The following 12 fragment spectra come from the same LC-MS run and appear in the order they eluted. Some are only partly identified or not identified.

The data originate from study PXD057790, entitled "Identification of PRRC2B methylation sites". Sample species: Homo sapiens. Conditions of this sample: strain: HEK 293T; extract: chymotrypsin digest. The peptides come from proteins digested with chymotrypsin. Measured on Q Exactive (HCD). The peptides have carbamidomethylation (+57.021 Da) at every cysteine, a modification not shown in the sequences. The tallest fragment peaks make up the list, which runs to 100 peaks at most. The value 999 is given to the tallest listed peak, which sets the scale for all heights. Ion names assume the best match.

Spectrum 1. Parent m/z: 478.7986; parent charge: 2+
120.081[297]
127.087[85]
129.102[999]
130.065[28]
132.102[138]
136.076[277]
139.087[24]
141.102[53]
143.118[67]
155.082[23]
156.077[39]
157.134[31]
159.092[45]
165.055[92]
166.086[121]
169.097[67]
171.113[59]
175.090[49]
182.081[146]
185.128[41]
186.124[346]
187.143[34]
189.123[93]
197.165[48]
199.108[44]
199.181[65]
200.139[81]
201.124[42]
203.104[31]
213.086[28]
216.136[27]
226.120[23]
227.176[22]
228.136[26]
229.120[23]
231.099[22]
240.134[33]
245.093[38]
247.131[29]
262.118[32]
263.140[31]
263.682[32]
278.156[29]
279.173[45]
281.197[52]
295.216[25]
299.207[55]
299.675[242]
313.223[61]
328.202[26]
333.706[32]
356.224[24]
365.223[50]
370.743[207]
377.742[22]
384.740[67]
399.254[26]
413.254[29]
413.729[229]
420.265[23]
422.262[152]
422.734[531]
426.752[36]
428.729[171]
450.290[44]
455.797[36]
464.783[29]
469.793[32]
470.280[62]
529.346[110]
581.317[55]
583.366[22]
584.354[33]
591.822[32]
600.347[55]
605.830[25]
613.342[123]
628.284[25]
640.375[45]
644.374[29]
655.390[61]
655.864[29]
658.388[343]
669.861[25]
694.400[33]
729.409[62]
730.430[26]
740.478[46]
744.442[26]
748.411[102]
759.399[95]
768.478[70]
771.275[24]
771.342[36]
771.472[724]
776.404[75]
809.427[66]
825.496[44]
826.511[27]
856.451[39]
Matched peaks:
m/z 132.102: y1
m/z 189.123: y2
m/z 529.346: y5
m/z 658.388: y6
m/z 771.472: y7
m/z 450.290: y8++
m/z 186.124: b2
m/z 299.207: b3
m/z 584.354: b5
m/z 655.390: b6
m/z 328.202: b6++
m/z 768.478: b7
m/z 384.740: b7++
m/z 825.496: b8
m/z 413.254: b8++
m/z 171.113: y2-H2O
m/z 640.375: y6-H2O
m/z 169.097: b2-NH3
m/z 281.197: b3-H2O
m/z 740.478: a7
m/z 469.793: precursor-H2O++
m/z 470.280: precursor-NH3++
Sequence: GKIERAIGL
Match probability: 0.85
Not ruled out: GKLAREIGL (0.15)
The fragments do not clearly separate these candidates.

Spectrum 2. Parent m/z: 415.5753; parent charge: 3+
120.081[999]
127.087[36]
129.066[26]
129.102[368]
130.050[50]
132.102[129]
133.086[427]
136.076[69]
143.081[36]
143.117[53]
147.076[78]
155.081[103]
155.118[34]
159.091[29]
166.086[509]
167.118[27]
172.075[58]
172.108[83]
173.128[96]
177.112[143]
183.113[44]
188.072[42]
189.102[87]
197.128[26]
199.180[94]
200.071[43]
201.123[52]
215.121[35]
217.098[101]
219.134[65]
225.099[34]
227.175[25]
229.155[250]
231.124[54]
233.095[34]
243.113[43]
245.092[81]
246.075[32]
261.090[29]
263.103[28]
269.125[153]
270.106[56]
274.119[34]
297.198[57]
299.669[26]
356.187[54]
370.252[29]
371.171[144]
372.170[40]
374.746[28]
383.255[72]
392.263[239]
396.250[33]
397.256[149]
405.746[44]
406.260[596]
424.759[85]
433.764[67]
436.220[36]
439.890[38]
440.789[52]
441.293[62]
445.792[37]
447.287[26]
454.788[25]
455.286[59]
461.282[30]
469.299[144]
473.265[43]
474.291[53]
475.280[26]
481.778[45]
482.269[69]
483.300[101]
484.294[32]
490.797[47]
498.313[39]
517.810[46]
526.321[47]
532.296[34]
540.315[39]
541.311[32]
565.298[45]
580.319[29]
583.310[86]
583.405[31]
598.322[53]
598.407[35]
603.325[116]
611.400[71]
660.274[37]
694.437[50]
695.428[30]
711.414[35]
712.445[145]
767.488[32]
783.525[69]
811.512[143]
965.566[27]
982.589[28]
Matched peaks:
m/z 166.086: y1
m/z 498.313: b4
m/z 611.400: b5
m/z 712.445: b6
m/z 811.512: b7
m/z 406.260: b7++
m/z 454.788: b8++
m/z 483.300: b9++
m/z 540.315: b10++
m/z 263.103: y2-NH3
m/z 297.198: b5-H2O++
m/z 694.437: b6-H2O
m/z 695.428: b6-NH3
m/z 397.256: b7-H2O++
m/z 474.291: b9-H2O++
m/z 583.405: a5
m/z 269.125: int(PGN)
m/z 120.081: imm F
Sequence: VNRKITVPGNF
Match probability: 0.98
Not ruled out: none

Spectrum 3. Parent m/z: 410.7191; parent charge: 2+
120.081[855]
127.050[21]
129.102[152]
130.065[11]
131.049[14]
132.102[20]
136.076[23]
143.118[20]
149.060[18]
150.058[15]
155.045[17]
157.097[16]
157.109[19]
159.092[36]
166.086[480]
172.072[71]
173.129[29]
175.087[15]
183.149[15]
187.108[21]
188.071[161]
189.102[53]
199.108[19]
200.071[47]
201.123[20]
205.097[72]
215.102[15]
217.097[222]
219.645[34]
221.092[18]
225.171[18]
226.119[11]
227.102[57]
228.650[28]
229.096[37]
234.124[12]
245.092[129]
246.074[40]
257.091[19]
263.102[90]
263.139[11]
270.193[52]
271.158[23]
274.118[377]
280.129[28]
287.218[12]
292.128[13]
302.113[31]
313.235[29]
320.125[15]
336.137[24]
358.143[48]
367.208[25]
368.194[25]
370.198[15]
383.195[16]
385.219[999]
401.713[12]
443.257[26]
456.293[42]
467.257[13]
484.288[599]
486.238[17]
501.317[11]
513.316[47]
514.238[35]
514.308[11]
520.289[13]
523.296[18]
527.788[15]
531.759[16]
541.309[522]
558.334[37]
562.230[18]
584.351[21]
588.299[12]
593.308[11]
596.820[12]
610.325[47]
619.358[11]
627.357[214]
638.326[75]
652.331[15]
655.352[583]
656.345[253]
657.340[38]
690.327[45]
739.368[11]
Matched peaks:
m/z 166.086: y1
m/z 280.129: y2
m/z 270.193: b2
m/z 385.219: b3
m/z 484.288: b4
m/z 541.309: b5
m/z 271.158: b5++
m/z 655.352: b6
m/z 263.102: y2-NH3
m/z 320.125: y3-NH3
m/z 367.208: b3-H2O
m/z 368.194: b3-NH3
m/z 467.257: b4-NH3
m/z 523.296: b5-H2O
m/z 638.326: b6-NH3
m/z 456.293: a4
m/z 513.316: a5
m/z 627.357: a6
m/z 401.713: precursor-H2O++
m/z 129.102: int(VG-CO)
m/z 157.097: int(VG)
m/z 172.072: int(GN)
m/z 187.108: int(DV-CO)
m/z 215.102: int(DV)
m/z 120.081: imm F
Sequence: RLDVGNF
Match probability: 0.85
Not ruled out: something unlisted (0.15)

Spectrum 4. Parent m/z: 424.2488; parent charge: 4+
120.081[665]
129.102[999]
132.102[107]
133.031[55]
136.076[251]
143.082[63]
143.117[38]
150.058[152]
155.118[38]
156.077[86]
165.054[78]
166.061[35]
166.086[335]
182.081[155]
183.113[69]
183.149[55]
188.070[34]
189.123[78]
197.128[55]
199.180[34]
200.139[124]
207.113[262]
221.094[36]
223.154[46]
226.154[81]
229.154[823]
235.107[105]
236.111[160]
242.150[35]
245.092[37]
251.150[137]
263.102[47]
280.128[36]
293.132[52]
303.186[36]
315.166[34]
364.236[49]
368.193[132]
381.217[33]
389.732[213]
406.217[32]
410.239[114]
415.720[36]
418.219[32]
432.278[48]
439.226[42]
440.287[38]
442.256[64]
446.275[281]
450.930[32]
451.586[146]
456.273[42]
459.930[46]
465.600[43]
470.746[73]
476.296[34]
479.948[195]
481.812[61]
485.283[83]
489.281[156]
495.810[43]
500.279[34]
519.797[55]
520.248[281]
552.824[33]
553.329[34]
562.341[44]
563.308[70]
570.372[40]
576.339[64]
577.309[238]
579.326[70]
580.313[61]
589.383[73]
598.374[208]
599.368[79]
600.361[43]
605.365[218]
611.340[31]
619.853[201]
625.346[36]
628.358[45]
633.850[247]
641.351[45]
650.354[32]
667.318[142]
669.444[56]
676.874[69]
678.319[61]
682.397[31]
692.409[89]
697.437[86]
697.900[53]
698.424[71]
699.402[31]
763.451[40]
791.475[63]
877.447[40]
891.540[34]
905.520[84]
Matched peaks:
m/z 132.102: y1
m/z 229.154: y2
m/z 200.139: b2
m/z 315.166: b3
m/z 877.447: b8
m/z 439.226: b8++
m/z 676.874: b12++
m/z 451.586: b12+++
m/z 489.281: b13+++
m/z 183.113: b2-NH3
m/z 136.076: imm Y
Sequence: AKDGRVSYPKLHLPL
Match probability: 0.70
Not ruled out: something unlisted (0.30)

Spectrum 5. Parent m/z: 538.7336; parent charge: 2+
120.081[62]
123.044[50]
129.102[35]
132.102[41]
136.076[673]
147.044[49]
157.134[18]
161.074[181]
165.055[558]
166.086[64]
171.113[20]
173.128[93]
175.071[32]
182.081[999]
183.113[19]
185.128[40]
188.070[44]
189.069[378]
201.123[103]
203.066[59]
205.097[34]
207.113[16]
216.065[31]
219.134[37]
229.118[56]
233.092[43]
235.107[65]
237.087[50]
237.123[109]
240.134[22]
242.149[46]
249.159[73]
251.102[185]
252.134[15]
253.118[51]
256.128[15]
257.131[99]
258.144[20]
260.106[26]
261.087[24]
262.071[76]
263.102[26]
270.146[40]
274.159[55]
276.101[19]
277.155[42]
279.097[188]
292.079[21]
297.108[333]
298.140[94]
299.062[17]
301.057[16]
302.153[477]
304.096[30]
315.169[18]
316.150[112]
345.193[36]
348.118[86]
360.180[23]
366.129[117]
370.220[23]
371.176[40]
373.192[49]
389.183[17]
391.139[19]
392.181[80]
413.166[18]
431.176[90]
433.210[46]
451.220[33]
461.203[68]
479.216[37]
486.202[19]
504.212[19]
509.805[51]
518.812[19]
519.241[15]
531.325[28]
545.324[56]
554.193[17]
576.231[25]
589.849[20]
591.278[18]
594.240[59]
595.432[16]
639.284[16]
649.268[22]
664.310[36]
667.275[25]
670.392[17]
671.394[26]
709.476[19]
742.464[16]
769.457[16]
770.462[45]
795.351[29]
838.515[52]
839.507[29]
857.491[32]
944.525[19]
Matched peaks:
m/z 182.081: y1
m/z 297.108: y2
m/z 189.069: b2
m/z 302.153: b3
m/z 667.275: b6
m/z 279.097: y2-H2O
m/z 392.181: y3-H2O
m/z 479.216: y4-H2O
m/z 594.240: y5-H2O
m/z 649.268: b6-H2O
m/z 161.074: a2
m/z 274.159: a3
m/z 639.284: a6
m/z 173.128: int(SL-CO)
m/z 175.071: int(DS-CO)
m/z 183.113: int(SL-H2O)
m/z 201.123: int(SL)
m/z 203.066: int(DS)
m/z 229.118: int(LD)
m/z 249.159: int(IY-CO)
m/z 277.155: int(IY)
m/z 298.140: int(DSL-H2O)
m/z 316.150: int(DSL)
m/z 348.118: int(YDS-H2O)
m/z 366.129: int(YDS)
m/z 431.176: int(DSLD)
m/z 136.076: imm Y
Sequence: GMIYDSLDY
Match probability: 0.90
Not ruled out: none

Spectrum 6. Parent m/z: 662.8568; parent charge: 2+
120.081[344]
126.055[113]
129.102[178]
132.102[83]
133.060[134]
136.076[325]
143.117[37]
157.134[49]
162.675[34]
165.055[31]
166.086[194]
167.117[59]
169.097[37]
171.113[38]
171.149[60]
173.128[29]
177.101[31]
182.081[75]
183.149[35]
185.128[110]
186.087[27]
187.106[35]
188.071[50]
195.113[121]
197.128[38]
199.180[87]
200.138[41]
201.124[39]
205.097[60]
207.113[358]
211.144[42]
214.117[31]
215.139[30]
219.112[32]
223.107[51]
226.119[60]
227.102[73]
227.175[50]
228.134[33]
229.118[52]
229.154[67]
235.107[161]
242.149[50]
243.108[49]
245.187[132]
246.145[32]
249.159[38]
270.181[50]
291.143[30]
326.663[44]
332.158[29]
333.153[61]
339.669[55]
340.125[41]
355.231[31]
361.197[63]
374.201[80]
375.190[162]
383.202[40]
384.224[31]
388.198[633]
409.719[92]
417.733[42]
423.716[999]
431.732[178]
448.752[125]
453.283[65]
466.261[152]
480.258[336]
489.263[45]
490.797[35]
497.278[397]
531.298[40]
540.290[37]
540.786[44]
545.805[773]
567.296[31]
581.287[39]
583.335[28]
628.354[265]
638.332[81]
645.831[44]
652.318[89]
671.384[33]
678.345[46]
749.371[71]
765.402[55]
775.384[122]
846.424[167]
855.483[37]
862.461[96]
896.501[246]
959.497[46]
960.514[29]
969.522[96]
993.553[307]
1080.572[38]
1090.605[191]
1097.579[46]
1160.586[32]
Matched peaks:
m/z 132.102: y1
m/z 245.187: y2
m/z 453.283: y4
m/z 671.384: y6
m/z 896.501: y8
m/z 448.752: y8++
m/z 993.553: y9
m/z 497.278: y9++
m/z 1090.605: y10
m/z 545.805: y10++
m/z 235.107: b2
m/z 332.158: b3
m/z 207.113: a2
m/z 567.296: int(PPPQF)
m/z 638.332: int(PPPQFA)
m/z 652.318: int(PQFAHA)
m/z 120.081: imm F
m/z 136.076: imm Y
Sequence: AYPPPQFAHALL
Match probability: 0.98
Not ruled out: none
Likely interfering peptide: LLQNNLPAVRW, charge 2, m/z 662.38; its peaks: y1 205.097, b2 227.175, b3 355.231, y2 361.197, y5 628.354, y7 855.483, y8 969.522, y9 1097.579

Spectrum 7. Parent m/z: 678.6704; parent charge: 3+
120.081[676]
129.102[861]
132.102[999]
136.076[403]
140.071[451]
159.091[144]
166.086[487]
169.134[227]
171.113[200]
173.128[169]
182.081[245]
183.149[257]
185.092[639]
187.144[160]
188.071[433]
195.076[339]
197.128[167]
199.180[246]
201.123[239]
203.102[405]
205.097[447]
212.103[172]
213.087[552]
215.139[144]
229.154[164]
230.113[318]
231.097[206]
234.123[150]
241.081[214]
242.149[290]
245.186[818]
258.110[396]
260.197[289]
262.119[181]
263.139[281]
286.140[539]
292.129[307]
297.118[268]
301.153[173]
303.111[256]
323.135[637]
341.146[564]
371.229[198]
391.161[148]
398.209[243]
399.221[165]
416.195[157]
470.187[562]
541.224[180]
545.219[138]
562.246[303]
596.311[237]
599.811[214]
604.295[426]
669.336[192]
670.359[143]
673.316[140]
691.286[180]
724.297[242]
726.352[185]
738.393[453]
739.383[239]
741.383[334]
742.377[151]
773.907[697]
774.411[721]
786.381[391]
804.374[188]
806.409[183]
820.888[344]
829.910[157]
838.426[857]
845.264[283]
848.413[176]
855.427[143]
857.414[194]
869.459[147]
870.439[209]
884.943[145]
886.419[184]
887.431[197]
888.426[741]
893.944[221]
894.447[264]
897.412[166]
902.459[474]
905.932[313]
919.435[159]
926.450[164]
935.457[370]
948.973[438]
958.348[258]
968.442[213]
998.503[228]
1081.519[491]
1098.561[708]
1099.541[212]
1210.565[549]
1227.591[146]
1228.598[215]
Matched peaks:
m/z 132.102: y1
m/z 245.186: y2
m/z 935.457: y8
m/z 738.393: y13++
m/z 773.907: y14++
m/z 838.426: y15++
m/z 902.459: y16++
m/z 231.097: b2
m/z 1099.541: b10
m/z 1228.598: b11
m/z 829.910: b15++
m/z 893.944: y16-NH3++
m/z 213.087: b2-H2O
m/z 341.146: b3-H2O
m/z 470.187: b4-H2O
m/z 541.224: b5-H2O
m/z 897.412: b8-H2O
m/z 968.442: b9-H2O
m/z 1081.519: b10-H2O
m/z 1210.565: b11-H2O
m/z 820.888: b15-H2O++
m/z 886.419: b16-H2O++
m/z 203.102: a2
m/z 303.111: int(MNG)
m/z 371.229: int(IEK)
m/z 416.195: int(NGML)
m/z 774.411: y14++ isotope
m/z 894.447: y16-NH3++ isotope
Sequence: ETQEAAERAIEKMNGMLL
Match probability: 0.99
Not ruled out: none

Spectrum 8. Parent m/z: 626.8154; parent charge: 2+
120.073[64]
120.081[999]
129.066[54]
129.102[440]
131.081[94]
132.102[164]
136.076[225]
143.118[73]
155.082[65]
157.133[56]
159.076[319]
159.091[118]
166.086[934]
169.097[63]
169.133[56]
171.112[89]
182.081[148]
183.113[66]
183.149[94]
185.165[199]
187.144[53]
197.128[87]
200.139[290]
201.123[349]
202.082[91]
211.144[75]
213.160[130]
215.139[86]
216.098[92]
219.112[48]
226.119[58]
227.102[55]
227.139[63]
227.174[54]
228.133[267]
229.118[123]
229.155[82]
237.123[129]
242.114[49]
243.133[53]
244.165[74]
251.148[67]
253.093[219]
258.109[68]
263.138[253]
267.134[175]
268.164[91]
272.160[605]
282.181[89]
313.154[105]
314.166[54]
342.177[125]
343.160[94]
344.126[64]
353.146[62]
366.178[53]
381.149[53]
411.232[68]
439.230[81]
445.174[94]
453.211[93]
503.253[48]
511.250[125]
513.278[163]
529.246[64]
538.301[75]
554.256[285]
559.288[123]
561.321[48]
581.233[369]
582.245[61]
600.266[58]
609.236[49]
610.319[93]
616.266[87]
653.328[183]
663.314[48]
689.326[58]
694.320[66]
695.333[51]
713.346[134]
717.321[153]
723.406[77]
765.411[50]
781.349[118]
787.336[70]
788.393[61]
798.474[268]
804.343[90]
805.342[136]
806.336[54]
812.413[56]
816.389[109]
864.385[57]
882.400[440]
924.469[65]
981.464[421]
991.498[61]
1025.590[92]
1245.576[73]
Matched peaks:
m/z 166.086: y1
m/z 581.233: y4
m/z 694.320: y5
m/z 781.349: y6
m/z 882.400: y7
m/z 981.464: y8
m/z 159.076: b2
m/z 272.160: b3
m/z 924.469: b9
m/z 864.385: y7-H2O
m/z 131.081: a2
m/z 244.165: a3
m/z 366.178: int(LHD)
m/z 439.230: int(TSLH)
m/z 453.211: int(SLHD)
m/z 120.081: imm F
m/z 136.076: imm Y
Sequence: TGIVTSLHDYF
Match probability: 0.99
Not ruled out: none

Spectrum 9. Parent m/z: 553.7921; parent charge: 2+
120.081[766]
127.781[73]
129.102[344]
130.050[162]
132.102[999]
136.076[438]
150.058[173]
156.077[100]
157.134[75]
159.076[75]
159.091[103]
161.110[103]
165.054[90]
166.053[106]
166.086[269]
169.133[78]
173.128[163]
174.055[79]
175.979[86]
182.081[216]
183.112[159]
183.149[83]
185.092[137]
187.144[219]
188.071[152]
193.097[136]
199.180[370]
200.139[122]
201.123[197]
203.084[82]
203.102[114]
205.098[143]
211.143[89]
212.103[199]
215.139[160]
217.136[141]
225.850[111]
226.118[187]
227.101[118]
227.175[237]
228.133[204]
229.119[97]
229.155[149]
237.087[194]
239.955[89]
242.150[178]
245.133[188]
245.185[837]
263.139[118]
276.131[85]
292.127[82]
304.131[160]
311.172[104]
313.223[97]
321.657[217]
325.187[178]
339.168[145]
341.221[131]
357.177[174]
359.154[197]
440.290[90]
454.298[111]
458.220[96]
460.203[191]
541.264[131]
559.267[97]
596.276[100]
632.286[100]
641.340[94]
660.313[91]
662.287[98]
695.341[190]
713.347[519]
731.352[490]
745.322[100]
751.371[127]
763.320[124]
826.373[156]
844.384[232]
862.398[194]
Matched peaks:
m/z 132.102: y1
m/z 245.185: y2
m/z 203.102: b2
m/z 460.203: b4
m/z 559.267: b5
m/z 660.313: b6
m/z 731.352: b7
m/z 862.398: b8
m/z 227.175: y2-H2O
m/z 185.092: b2-H2O
m/z 541.264: b5-H2O
m/z 713.347: b7-H2O
m/z 844.384: b8-H2O
m/z 304.131: int(TAM)
m/z 339.168: int(EQV-H2O)
m/z 357.177: int(EQV)
m/z 359.154: int(TEQ)
m/z 458.220: int(TEQV)
Sequence: TTEQVTAMLL
Match probability: 0.99
Not ruled out: none

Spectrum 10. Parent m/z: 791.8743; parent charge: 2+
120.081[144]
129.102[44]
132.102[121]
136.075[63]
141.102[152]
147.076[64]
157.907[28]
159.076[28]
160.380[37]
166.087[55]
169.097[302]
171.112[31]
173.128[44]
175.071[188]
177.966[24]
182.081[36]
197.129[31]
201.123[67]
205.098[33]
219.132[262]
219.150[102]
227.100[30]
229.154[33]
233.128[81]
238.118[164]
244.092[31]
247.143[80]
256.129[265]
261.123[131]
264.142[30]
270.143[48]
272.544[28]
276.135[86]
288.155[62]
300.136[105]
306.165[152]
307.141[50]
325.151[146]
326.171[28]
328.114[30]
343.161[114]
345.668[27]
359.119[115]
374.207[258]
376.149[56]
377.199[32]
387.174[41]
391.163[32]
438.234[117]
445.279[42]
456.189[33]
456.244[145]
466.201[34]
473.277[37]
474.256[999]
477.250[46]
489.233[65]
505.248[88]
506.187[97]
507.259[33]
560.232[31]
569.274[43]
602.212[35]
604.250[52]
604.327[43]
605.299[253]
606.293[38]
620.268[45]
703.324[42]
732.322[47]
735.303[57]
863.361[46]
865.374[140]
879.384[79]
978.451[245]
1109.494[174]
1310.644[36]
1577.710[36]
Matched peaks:
m/z 132.102: y1
m/z 219.132: y2
m/z 306.165: y3
m/z 377.199: y4
m/z 474.256: y5
m/z 605.299: y6
m/z 247.143: b2
m/z 865.374: b7
m/z 978.451: b8
m/z 1109.494: b9
m/z 201.123: y2-H2O
m/z 288.155: y3-H2O
m/z 456.244: y5-H2O
m/z 219.150: a2
m/z 141.102: int(PA-CO)
m/z 147.076: int(SS-CO)
m/z 159.076: int(AS)
m/z 169.097: int(PA)
m/z 175.071: int(SS)
m/z 233.128: int(PY-CO)
m/z 238.118: int(PAS-H2O)
m/z 244.092: int(QD)
m/z 256.129: int(PAS)
m/z 261.123: int(PY)
m/z 276.135: int(FQ)
m/z 300.136: int(MPA)
m/z 328.114: int(DDP)
m/z 343.161: int(PASS)
m/z 359.119: int(QDD)
m/z 374.207: int(PYL)
m/z 376.149: int(DPY)
m/z 391.163: int(FQD)
m/z 489.233: int(DPYL)
m/z 505.248: int(PYLM)
m/z 506.187: int(FQDD)
m/z 120.081: imm F
m/z 136.075: imm Y
Sequence: VFQDDPYLMPASSL
Match probability: 0.99
Not ruled out: none

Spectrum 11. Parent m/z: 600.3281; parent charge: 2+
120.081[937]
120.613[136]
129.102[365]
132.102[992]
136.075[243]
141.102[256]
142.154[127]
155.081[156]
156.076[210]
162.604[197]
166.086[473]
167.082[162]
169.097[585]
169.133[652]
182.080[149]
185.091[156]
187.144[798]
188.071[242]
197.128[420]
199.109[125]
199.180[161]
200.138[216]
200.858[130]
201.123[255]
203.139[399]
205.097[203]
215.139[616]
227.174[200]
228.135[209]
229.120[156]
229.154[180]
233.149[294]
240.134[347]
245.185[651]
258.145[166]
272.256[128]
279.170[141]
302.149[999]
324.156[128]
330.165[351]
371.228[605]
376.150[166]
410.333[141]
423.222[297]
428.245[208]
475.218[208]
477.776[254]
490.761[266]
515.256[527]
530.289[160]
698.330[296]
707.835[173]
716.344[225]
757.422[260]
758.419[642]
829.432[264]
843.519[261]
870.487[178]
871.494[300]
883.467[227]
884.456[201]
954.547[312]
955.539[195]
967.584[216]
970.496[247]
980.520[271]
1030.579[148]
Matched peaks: -
Sequence: unidentified

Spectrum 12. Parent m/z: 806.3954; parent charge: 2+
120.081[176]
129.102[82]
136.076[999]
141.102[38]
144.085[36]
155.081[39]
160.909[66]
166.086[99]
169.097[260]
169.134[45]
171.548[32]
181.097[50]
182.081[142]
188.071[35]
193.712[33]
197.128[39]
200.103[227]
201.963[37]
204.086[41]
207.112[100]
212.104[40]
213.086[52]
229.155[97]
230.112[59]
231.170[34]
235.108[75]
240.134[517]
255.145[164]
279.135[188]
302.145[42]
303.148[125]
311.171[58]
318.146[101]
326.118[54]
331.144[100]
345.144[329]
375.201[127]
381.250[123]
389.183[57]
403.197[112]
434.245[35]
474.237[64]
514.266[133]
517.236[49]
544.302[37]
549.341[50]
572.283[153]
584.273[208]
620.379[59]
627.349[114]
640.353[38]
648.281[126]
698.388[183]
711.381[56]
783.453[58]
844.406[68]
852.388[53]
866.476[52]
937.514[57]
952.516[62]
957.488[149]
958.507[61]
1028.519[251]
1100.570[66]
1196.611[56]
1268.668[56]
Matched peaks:
m/z 182.081: y1
m/z 345.144: y2
m/z 584.273: y5
m/z 200.103: b3
m/z 331.144: b4
m/z 648.281: b7
m/z 844.406: b9
m/z 957.488: b10
m/z 1028.519: b11
m/z 1196.611: b13
m/z 303.148: a4
m/z 240.134: int(APA)
m/z 311.171: int(APAA)
m/z 318.146: int(PGY)
m/z 381.250: int(PVLA)
m/z 403.197: int(PAAY)
m/z 514.266: int(PGYPV)
m/z 549.341: int(PVLAPA)
m/z 627.349: int(PGYPVL)
m/z 136.076: imm Y
Sequence: AAGMPGYPVLAPAAYY
Match probability: 0.99
Not ruled out: none